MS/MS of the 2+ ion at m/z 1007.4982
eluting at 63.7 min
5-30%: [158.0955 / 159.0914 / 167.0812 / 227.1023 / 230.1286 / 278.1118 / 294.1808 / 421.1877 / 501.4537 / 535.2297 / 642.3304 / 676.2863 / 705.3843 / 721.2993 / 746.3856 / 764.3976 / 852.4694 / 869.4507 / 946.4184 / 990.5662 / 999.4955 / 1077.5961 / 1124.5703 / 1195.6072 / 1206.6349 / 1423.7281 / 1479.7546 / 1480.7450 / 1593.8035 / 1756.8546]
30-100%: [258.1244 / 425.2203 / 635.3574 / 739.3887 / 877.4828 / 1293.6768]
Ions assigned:
imm(W): 159.0914
int. EP: 227.1023
a(2): 230.1286
b(2): 258.1244
int. YN: 278.1118
y(2): 294.1808
b(3): 421.1877
y(3): 425.2203
b(4): 535.2297
y(5): 635.3574
b(5): 721.2993
y(6)-H2O: 746.3856
y(6): 764.3976
y(7): 877.4828
y(8): 990.5662
y(9): 1077.5961
y(10): 1206.6349
y(11): 1293.6768
y(12): 1479.7546
y(13): 1593.8035
y(14): 1756.8546
Candidates: {"WAYNWSESLLEPIMFK": 0.90}
Bond coverage: 12 of 15 | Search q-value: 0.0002 | Precursor neutral mass: 2012.982 Da | Residues whose order the peaks leave open: W1-A2, P12-I13, F15-K16

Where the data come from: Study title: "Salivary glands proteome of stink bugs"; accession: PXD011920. Comparative proteomics of salivary glands from two phytophagous stink bugs, the invasive brown marmorated stink bug and the native southern green stink bug, to characterise salivary proteins potentially involved in plant-insect interactions. Salivary glands were dissected from mature females of each species and analysed by LC-MS/MS. Sample details: material: salivary glands (mature females); extract: soluble protein, trypsin digest. Enzymatic digestion was performed using trypsin. Run on Q Exactive Plus.